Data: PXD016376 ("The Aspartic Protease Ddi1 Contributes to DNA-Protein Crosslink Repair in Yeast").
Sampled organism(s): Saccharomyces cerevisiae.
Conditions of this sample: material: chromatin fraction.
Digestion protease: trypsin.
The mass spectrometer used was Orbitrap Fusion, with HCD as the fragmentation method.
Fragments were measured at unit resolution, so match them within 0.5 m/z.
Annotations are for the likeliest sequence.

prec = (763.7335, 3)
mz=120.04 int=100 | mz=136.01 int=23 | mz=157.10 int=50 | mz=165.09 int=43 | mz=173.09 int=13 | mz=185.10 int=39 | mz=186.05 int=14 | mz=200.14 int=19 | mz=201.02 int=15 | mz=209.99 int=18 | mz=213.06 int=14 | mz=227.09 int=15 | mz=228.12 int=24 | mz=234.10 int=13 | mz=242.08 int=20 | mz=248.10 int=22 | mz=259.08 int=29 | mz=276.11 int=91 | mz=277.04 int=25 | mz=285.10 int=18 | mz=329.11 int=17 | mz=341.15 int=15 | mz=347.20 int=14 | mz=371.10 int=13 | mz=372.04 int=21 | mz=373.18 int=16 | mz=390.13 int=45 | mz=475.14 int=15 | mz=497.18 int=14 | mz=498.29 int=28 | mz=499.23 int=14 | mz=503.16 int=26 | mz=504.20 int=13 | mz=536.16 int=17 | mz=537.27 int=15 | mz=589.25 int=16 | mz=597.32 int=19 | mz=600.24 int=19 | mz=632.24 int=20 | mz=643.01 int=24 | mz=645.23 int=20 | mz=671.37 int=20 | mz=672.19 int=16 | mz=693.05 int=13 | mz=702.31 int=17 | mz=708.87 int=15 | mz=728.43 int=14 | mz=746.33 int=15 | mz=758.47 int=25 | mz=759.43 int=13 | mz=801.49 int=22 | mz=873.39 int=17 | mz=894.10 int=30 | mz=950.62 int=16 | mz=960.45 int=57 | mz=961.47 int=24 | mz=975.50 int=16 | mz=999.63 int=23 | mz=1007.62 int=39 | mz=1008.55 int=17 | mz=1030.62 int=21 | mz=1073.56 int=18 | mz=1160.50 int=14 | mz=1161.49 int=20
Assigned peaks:
248.10	y2+
498.29	y4+
645.23	y5+
758.47	y6+
873.39	y7+
960.45	y8+
1073.56	y9+
1160.50	y10+
801.49	y14++
894.10	y16++
950.62	y17++
1007.62	y18++
276.11	b2+
390.13	b3+
503.16	b4+
708.87	b13++
259.08	b2-NH3+
120.04	immonium F
961.47	y8+ isotope
Likeliest peptide: FQNLGQAEQLSISDLFHITK, firm, 99%
Mass error: -0.6 ppm; Bond coverage: 12 of 19; Protein: GTPase-GDP dissociation stimulator BEM4 (BEM4, P39011); Protein positions: 527-546